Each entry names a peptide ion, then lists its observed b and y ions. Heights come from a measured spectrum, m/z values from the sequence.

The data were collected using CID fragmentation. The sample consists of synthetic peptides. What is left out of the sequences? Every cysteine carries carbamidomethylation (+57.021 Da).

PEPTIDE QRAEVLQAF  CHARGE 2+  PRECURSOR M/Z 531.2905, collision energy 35
BEGIN PEAKS
mass_to_charge 896.495 i 9 annotation b8
mass_to_charge 825.458 i 34 annotation b7
mass_to_charge 777.414 i 2 annotation y7
mass_to_charge 697.399 i 18 annotation b6
mass_to_charge 584.315 i 13 annotation b5
mass_to_charge 577.334 i 2 annotation y5
mass_to_charge 485.247 i 4 annotation b4
mass_to_charge 478.266 i 9 annotation y4
mass_to_charge 467.261 i 1 annotation y8(2+)
mass_to_charge 448.751 i 100 annotation b8(2+)
mass_to_charge 413.233 i 21 annotation b7(2+)
mass_to_charge 365.182 i 10 annotation y3
mass_to_charge 356.204 i 2 annotation b3
mass_to_charge 349.203 i 3 annotation b6(2+)
mass_to_charge 285.167 i 2 annotation b2
mass_to_charge 237.123 i 20 annotation y2
mass_to_charge 166.086 i 10 annotation y1
END PEAKS

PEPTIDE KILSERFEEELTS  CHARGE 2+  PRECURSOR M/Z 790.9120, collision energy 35
BEGIN PEAKS
mass_to_charge 1452.722 i 4 annotation y12
mass_to_charge 1374.726 i 6 annotation b11
mass_to_charge 1339.638 i 8 annotation y11
mass_to_charge 1261.642 i 6 annotation b10
mass_to_charge 1226.554 i 5 annotation y10
mass_to_charge 1132.600 i 7 annotation b9
mass_to_charge 1010.479 i 3 annotation y8
mass_to_charge 1003.557 i 8 annotation b8
mass_to_charge 874.515 i 2 annotation b7
mass_to_charge 738.391 i 100 annotation b12(2+)
mass_to_charge 727.446 i 3 annotation b6
mass_to_charge 707.309 i 2 annotation y6
mass_to_charge 687.867 i 81 annotation b11(2+)
mass_to_charge 631.325 i 25 annotation b10(2+)
mass_to_charge 571.345 i 1 annotation b5
mass_to_charge 566.803 i 4 annotation b9(2+)
mass_to_charge 355.270 i 1 annotation b3
END PEAKS

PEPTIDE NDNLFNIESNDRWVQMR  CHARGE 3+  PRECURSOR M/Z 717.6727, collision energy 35
BEGIN PEAKS
mass_to_charge 1047.474 i 1 annotation b9
mass_to_charge 1018.984 i 2 annotation y16(2+)
mass_to_charge 988.950 i 1 annotation b16(2+)
mass_to_charge 961.471 i 48 annotation y15(2+)
mass_to_charge 923.429 i 5 annotation b15(2+)
mass_to_charge 904.449 i 38 annotation y14(2+)
mass_to_charge 875.467 i 3 annotation y6
mass_to_charge 859.400 i 2 annotation b14(2+)
mass_to_charge 847.907 i 100 annotation y13(2+)
mass_to_charge 831.400 i 2 annotation b7
mass_to_charge 774.373 i 48 annotation y12(2+)
mass_to_charge 660.809 i 15 annotation y10(2+)
mass_to_charge 604.273 i 8 annotation b5
mass_to_charge 596.288 i 14 annotation y9(2+)
mass_to_charge 552.772 i 3 annotation y8(2+)
mass_to_charge 533.286 i 2 annotation y4
mass_to_charge 495.751 i 1 annotation y7(2+)
mass_to_charge 457.204 i 10 annotation b4
mass_to_charge 438.237 i 2 annotation y6(2+)
mass_to_charge 344.120 i 5 annotation b3
mass_to_charge 230.077 i 4 annotation b2
END PEAKS

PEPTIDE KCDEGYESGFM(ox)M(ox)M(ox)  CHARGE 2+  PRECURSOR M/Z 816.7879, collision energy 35
BEGIN PEAKS
mass_to_charge 1467.522 i 14 annotation b12
mass_to_charge 1320.487 i 24 annotation b11
mass_to_charge 1229.416 i 6 annotation y10
mass_to_charge 1173.452 i 31 annotation b10
mass_to_charge 1100.373 i 16 annotation y9
mass_to_charge 1043.352 i 8 annotation y8
mass_to_charge 1026.383 i 14 annotation b9
mass_to_charge 969.362 i 43 annotation b8
mass_to_charge 882.330 i 96 annotation b7
mass_to_charge 880.289 i 43 annotation y7
mass_to_charge 753.287 i 100 annotation b6
mass_to_charge 751.246 i 98 annotation y6
mass_to_charge 734.265 i 45 annotation b12(2+)
mass_to_charge 664.214 i 39 annotation y5
mass_to_charge 660.747 i 6 annotation b11(2+)
mass_to_charge 607.192 i 12 annotation y4
mass_to_charge 590.224 i 12 annotation b5
mass_to_charge 533.202 i 10 annotation b4
mass_to_charge 513.695 i 4 annotation b9(2+)
mass_to_charge 460.124 i 29 annotation y3
mass_to_charge 441.669 i 4 annotation b7(2+)
mass_to_charge 404.160 i 6 annotation b3
mass_to_charge 313.089 i 20 annotation y2
END PEAKS

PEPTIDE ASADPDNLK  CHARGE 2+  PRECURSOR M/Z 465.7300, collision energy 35
BEGIN PEAKS
mass_to_charge 859.416 i 3 annotation y8
mass_to_charge 784.347 i 4 annotation b8
mass_to_charge 772.384 i 68 annotation y7
mass_to_charge 701.346 i 41 annotation y6
mass_to_charge 671.263 i 2 annotation b7
mass_to_charge 586.320 i 100 annotation y5
mass_to_charge 557.220 i 1 annotation b6
mass_to_charge 489.267 i 2 annotation y4
mass_to_charge 442.193 i 2 annotation b5
mass_to_charge 430.211 i 16 annotation y8(2+)
mass_to_charge 386.695 i 10 annotation y7(2+)
mass_to_charge 374.240 i 3 annotation y3
mass_to_charge 351.177 i 1 annotation y6(2+)
mass_to_charge 345.140 i 49 annotation b4
mass_to_charge 293.663 i 12 annotation y5(2+)
mass_to_charge 260.197 i 2 annotation y2
mass_to_charge 230.114 i 3 annotation b3
mass_to_charge 159.076 i 21 annotation b2
mass_to_charge 147.113 i 3 annotation y1
END PEAKS

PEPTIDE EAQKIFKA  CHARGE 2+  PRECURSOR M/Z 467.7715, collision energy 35
BEGIN PEAKS
mass_to_charge 845.488 i 7 annotation b7
mass_to_charge 805.493 i 4 annotation y7
mass_to_charge 734.456 i 33 annotation y6
mass_to_charge 717.393 i 61 annotation b6
mass_to_charge 606.397 i 42 annotation y5
mass_to_charge 570.325 i 28 annotation b5
mass_to_charge 478.302 i 32 annotation y4
mass_to_charge 457.241 i 18 annotation b4
mass_to_charge 423.248 i 79 annotation b7(2+)
mass_to_charge 403.250 i 72 annotation y7(2+)
mass_to_charge 367.732 i 21 annotation y6(2+)
mass_to_charge 365.218 i 100 annotation y3
mass_to_charge 359.200 i 40 annotation b6(2+)
mass_to_charge 329.146 i 25 annotation b3
mass_to_charge 303.702 i 7 annotation y5(2+)
mass_to_charge 285.666 i 5 annotation b5(2+)
mass_to_charge 239.655 i 16 annotation y4(2+)
mass_to_charge 218.150 i 54 annotation y2
mass_to_charge 201.087 i 26 annotation b2
END PEAKS

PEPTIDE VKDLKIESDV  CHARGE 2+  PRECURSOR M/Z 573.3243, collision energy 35
BEGIN PEAKS
mass_to_charge 1046.573 i 3 annotation y9
mass_to_charge 1028.562 i 5 annotation b9
mass_to_charge 918.478 i 100 annotation y8
mass_to_charge 913.535 i 6 annotation b8
mass_to_charge 826.503 i 19 annotation b7
mass_to_charge 803.451 i 29 annotation y7
mass_to_charge 697.461 i 29 annotation b6
mass_to_charge 690.367 i 23 annotation y6
mass_to_charge 584.377 i 8 annotation b5
mass_to_charge 562.272 i 26 annotation y5
mass_to_charge 523.790 i 66 annotation y9(2+)
mass_to_charge 514.785 i 88 annotation b9(2+)
mass_to_charge 459.743 i 4 annotation y8(2+)
mass_to_charge 457.271 i 6 annotation b8(2+)
mass_to_charge 456.282 i 12 annotation b4
mass_to_charge 449.188 i 8 annotation y4
mass_to_charge 413.755 i 7 annotation b7(2+)
mass_to_charge 402.229 i 2 annotation y7(2+)
mass_to_charge 345.687 i 1 annotation y6(2+)
mass_to_charge 343.198 i 10 annotation b3
mass_to_charge 320.145 i 4 annotation y3
mass_to_charge 233.113 i 5 annotation y2
mass_to_charge 228.171 i 13 annotation b2
END PEAKS

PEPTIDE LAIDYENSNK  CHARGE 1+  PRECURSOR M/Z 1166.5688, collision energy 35
BEGIN PEAKS
mass_to_charge 1053.485 i 6 annotation y9
mass_to_charge 1020.463 i 7 annotation b9
mass_to_charge 982.448 i 29 annotation y8
mass_to_charge 906.420 i 12 annotation b8
mass_to_charge 869.364 i 37 annotation y7
mass_to_charge 819.388 i 12 annotation b7
mass_to_charge 754.337 i 100 annotation y6
mass_to_charge 705.345 i 14 annotation b6
mass_to_charge 591.273 i 22 annotation y5
mass_to_charge 576.303 i 5 annotation b5
mass_to_charge 462.231 i 30 annotation y4
mass_to_charge 413.239 i 3 annotation b4
mass_to_charge 348.188 i 3 annotation y3
END PEAKS

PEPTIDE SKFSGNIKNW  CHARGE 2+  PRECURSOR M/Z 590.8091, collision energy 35
BEGIN PEAKS
mass_to_charge 976.521 i 11 annotation b9
mass_to_charge 965.484 i 100 annotation y8
mass_to_charge 862.478 i 71 annotation b8
mass_to_charge 818.416 i 55 annotation y7
mass_to_charge 734.383 i 36 annotation b7
mass_to_charge 731.383 i 21 annotation y6
mass_to_charge 674.362 i 4 annotation y5
mass_to_charge 621.299 i 4 annotation b6
mass_to_charge 560.319 i 28 annotation y4
mass_to_charge 547.293 i 14 annotation y9(2+)
mass_to_charge 507.256 i 6 annotation b5
mass_to_charge 488.764 i 44 annotation b9(2+)
mass_to_charge 483.246 i 2 annotation y8(2+)
mass_to_charge 450.235 i 15 annotation b4
mass_to_charge 447.235 i 32 annotation y3
mass_to_charge 431.743 i 5 annotation b8(2+)
mass_to_charge 363.203 i 28 annotation b3
mass_to_charge 319.140 i 32 annotation y2
mass_to_charge 311.153 i 2 annotation b6(2+)
mass_to_charge 216.134 i 33 annotation b2
mass_to_charge 205.097 i 6 annotation y1
END PEAKS

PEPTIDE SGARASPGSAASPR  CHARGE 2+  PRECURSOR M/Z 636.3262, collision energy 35
BEGIN PEAKS
mass_to_charge 1097.533 i 6 annotation b13
mass_to_charge 1000.481 i 36 annotation b12
mass_to_charge 913.449 i 17 annotation b11
mass_to_charge 900.453 i 40 annotation y10
mass_to_charge 842.411 i 10 annotation b10
mass_to_charge 829.416 i 35 annotation y9
mass_to_charge 771.374 i 3 annotation b9
mass_to_charge 742.384 i 64 annotation y8
mass_to_charge 684.342 i 2 annotation b8
mass_to_charge 645.331 i 4 annotation y7
mass_to_charge 627.321 i 100 annotation b7
mass_to_charge 592.810 i 7 annotation y13(2+)
mass_to_charge 588.310 i 11 annotation y6
mass_to_charge 564.299 i 9 annotation y12(2+)
mass_to_charge 530.268 i 13 annotation b6
mass_to_charge 501.278 i 6 annotation y5
mass_to_charge 500.744 i 4 annotation b12(2+)
mass_to_charge 457.228 i 2 annotation b11(2+)
mass_to_charge 450.730 i 1 annotation y10(2+)
mass_to_charge 443.236 i 8 annotation b5
mass_to_charge 430.241 i 8 annotation y4
mass_to_charge 421.709 i 6 annotation b10(2+)
mass_to_charge 415.212 i 5 annotation y9(2+)
mass_to_charge 386.191 i 2 annotation b9(2+)
mass_to_charge 372.199 i 17 annotation b4
mass_to_charge 359.204 i 4 annotation y3
mass_to_charge 342.675 i 6 annotation b8(2+)
mass_to_charge 272.172 i 6 annotation y2
END PEAKS

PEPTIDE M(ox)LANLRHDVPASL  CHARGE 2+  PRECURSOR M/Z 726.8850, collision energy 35
BEGIN PEAKS
mass_to_charge 1192.643 i 2 annotation y11
mass_to_charge 1121.606 i 3 annotation y10
mass_to_charge 1066.546 i 100 annotation b9
mass_to_charge 1007.563 i 2 annotation y9
mass_to_charge 967.478 i 15 annotation b8
mass_to_charge 894.479 i 4 annotation y8
mass_to_charge 852.451 i 4 annotation b7
mass_to_charge 738.378 i 2 annotation y7
mass_to_charge 715.392 i 3 annotation b6
mass_to_charge 661.338 i 23 annotation b12(2+)
mass_to_charge 653.367 i 3 annotation y12(2+)
mass_to_charge 617.822 i 20 annotation b11(2+)
mass_to_charge 601.319 i 1 annotation y6
mass_to_charge 596.825 i 2 annotation y11(2+)
mass_to_charge 582.303 i 9 annotation b10(2+)
mass_to_charge 561.307 i 2 annotation y10(2+)
mass_to_charge 559.291 i 3 annotation b5
mass_to_charge 533.777 i 17 annotation b9(2+)
mass_to_charge 486.292 i 8 annotation y5
mass_to_charge 484.243 i 7 annotation b8(2+)
mass_to_charge 447.743 i 2 annotation y8(2+)
mass_to_charge 387.224 i 38 annotation y4
mass_to_charge 369.693 i 7 annotation y7(2+)
mass_to_charge 332.164 i 1 annotation b3
mass_to_charge 219.134 i 1 annotation y2
END PEAKS

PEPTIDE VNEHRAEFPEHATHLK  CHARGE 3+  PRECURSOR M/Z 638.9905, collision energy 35
BEGIN PEAKS
mass_to_charge 1209.565 i 3 annotation b10
mass_to_charge 1080.522 i 1 annotation b9
mass_to_charge 1079.563 i 1 annotation y9
mass_to_charge 983.469 i 11 annotation b8
mass_to_charge 932.495 i 10 annotation y8
mass_to_charge 908.448 i 3 annotation y15(2+)
mass_to_charge 884.929 i 26 annotation b15(2+)
mass_to_charge 851.426 i 11 annotation y14(2+)
mass_to_charge 836.401 i 20 annotation b7
mass_to_charge 835.442 i 6 annotation y7
mass_to_charge 828.387 i 17 annotation b14(2+)
mass_to_charge 786.905 i 16 annotation y13(2+)
mass_to_charge 759.858 i 3 annotation b13(2+)
mass_to_charge 718.376 i 3 annotation y12(2+)
mass_to_charge 709.334 i 6 annotation b12(2+)
mass_to_charge 707.358 i 3 annotation b6
mass_to_charge 706.399 i 6 annotation y6
mass_to_charge 673.815 i 4 annotation b11(2+)
mass_to_charge 605.286 i 3 annotation b10(2+)
mass_to_charge 569.341 i 6 annotation y5
mass_to_charge 540.765 i 30 annotation b9(2+)
mass_to_charge 498.303 i 3 annotation y4
mass_to_charge 492.238 i 11 annotation b8(2+)
mass_to_charge 480.220 i 2 annotation b4
mass_to_charge 466.751 i 100 annotation y8(2+)
mass_to_charge 418.704 i 11 annotation b7(2+)
mass_to_charge 354.183 i 5 annotation b6(2+)
mass_to_charge 260.197 i 2 annotation y2
mass_to_charge 240.614 i 1 annotation b4(2+)
mass_to_charge 214.119 i 1 annotation b2
END PEAKS

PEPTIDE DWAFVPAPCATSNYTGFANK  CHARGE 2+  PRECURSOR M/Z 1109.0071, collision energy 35
BEGIN PEAKS
mass_to_charge 1885.821 i 2 annotation b17
mass_to_charge 1697.795 i 6 annotation y16
mass_to_charge 1681.732 i 1 annotation b15
mass_to_charge 1598.727 i 100 annotation y15
mass_to_charge 1580.684 i 3 annotation b14
mass_to_charge 1501.674 i 3 annotation y14
mass_to_charge 1430.637 i 22 annotation y13
mass_to_charge 1216.546 i 2 annotation b11
mass_to_charge 1051.494 i 1 annotation y19(2+)
mass_to_charge 1001.469 i 3 annotation y9
mass_to_charge 958.454 i 6 annotation y18(2+)
mass_to_charge 922.935 i 7 annotation y17(2+)
mass_to_charge 914.437 i 2 annotation y8
mass_to_charge 849.401 i 18 annotation y16(2+)
mass_to_charge 800.394 i 32 annotation y7
mass_to_charge 787.377 i 6 annotation b7
mass_to_charge 716.340 i 10 annotation b6
mass_to_charge 637.330 i 3 annotation y6
mass_to_charge 619.287 i 33 annotation b5
mass_to_charge 536.283 i 3 annotation y5
mass_to_charge 520.219 i 14 annotation b4
mass_to_charge 373.151 i 7 annotation b3
mass_to_charge 332.193 i 2 annotation y3
END PEAKS

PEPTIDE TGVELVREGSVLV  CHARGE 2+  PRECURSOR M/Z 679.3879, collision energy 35
BEGIN PEAKS
mass_to_charge 1240.690 i 2 annotation b12
mass_to_charge 1127.605 i 64 annotation b11
mass_to_charge 1100.631 i 5 annotation y10
mass_to_charge 1028.537 i 14 annotation b10
mass_to_charge 971.588 i 6 annotation y9
mass_to_charge 941.505 i 10 annotation b9
mass_to_charge 884.484 i 8 annotation b8
mass_to_charge 858.504 i 14 annotation y8
mass_to_charge 759.436 i 16 annotation y7
mass_to_charge 755.441 i 10 annotation b7
mass_to_charge 620.848 i 100 annotation b12(2+)
mass_to_charge 603.335 i 9 annotation y6
mass_to_charge 600.353 i 6 annotation y11(2+)
mass_to_charge 599.340 i 12 annotation b6
mass_to_charge 564.306 i 56 annotation b11(2+)
mass_to_charge 550.819 i 8 annotation y10(2+)
mass_to_charge 514.772 i 19 annotation b10(2+)
mass_to_charge 500.271 i 7 annotation b5
mass_to_charge 486.298 i 2 annotation y9(2+)
mass_to_charge 474.292 i 3 annotation y5
mass_to_charge 471.256 i 4 annotation b9(2+)
mass_to_charge 429.756 i 1 annotation y8(2+)
mass_to_charge 417.271 i 2 annotation y4
mass_to_charge 387.187 i 3 annotation b4
mass_to_charge 330.239 i 3 annotation y3
mass_to_charge 231.170 i 12 annotation y2
END PEAKS